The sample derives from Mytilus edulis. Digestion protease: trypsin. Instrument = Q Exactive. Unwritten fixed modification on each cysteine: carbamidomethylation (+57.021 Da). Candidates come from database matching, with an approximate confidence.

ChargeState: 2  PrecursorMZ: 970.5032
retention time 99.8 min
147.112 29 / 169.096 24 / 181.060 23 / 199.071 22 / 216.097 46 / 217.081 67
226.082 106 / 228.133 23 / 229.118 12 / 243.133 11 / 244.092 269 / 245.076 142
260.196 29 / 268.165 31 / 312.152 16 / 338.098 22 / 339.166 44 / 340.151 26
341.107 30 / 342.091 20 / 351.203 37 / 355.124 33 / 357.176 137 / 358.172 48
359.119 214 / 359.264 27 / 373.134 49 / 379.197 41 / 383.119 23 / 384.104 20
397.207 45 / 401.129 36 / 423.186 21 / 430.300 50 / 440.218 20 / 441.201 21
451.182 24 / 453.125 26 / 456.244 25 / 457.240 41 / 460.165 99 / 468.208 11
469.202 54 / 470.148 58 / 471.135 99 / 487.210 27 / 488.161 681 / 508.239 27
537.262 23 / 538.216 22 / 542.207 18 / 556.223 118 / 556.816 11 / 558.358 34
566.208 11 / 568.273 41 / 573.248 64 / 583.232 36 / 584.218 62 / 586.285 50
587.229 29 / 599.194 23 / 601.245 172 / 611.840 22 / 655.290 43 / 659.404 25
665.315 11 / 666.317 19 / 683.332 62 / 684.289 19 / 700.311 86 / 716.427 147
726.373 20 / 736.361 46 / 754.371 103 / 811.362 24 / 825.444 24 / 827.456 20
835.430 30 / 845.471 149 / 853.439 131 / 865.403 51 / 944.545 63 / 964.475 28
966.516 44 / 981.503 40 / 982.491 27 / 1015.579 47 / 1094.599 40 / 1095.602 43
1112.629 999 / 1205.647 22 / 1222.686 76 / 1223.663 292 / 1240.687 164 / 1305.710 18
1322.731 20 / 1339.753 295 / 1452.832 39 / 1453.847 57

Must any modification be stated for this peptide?
Nope.

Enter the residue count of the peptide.
18 residues long.

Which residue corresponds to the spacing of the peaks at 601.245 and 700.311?
Delta = 99.066; match: valine (V) (residue mass 99.068).

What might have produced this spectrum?
DENEIVQPAVEGTQAVLK
ID confidence: 99%

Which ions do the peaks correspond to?
147.112 is y(1), 260.196 is y(2), 359.264 is y(3), 430.300 is y(4), 558.358 is y(5), 659.404 is y(6), 716.427 is y(7), 845.471 is y(8), 944.545 is y(9), 1015.579 is y(10), 1112.629 is y(11), 556.816 is y(11)++, 1240.687 is y(12), 1339.753 is y(13), 1452.832 is y(14), 245.076 is b(2), 359.119 is b(3), 488.161 is b(4), 601.245 is b(5), 700.311 is b(6), 827.456 is y(8)-H2O, 1095.602 is y(11)-NH3, 1222.686 is y(12)-H2O, 1223.663 is y(12)-NH3, 611.840 is y(12)-H2O++, 1322.731 is y(13)-NH3, 341.107 is b(3)-H2O, 342.091 is b(3)-NH3, 470.148 is b(4)-H2O, 471.135 is b(4)-NH3, 583.232 is b(5)-H2O, 584.218 is b(5)-NH3, 217.081 is a(2), 460.165 is a(4), 573.248 is a(5), 169.096 is int(PA), 216.097 is int(EN-CO), 226.082 is int(EN-H2O), 228.133 is int(VQ), 229.118 is int(VE), 243.133 is int(EI), 244.092 is int(EN), 268.165 is int(PAV), 339.166 is int(NEI-H2O), 355.124 is int(ENE-H2O), 357.176 is int(NEI), 358.172 is int(GTQA), 373.134 is int(ENE), 397.207 is int(PAVE), 456.244 is int(NEIV), 1453.847 is y(14) isotope

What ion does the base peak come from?
The ion y(11) gives the peak at m/z 1112.629; it corresponds to the last 11 residues (PAVEGTQAVLK), charge 1+.

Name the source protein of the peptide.
NAD-dependent epimerase/dehydratase domain-containing protein (MEDL_32712, A0A8S3SEA7), residues 98 to 115.

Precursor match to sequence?
Against the calculated m/z of 970.5022, the error is +1.0 ppm.

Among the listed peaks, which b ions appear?
b2, b3, b4, b5 and b6.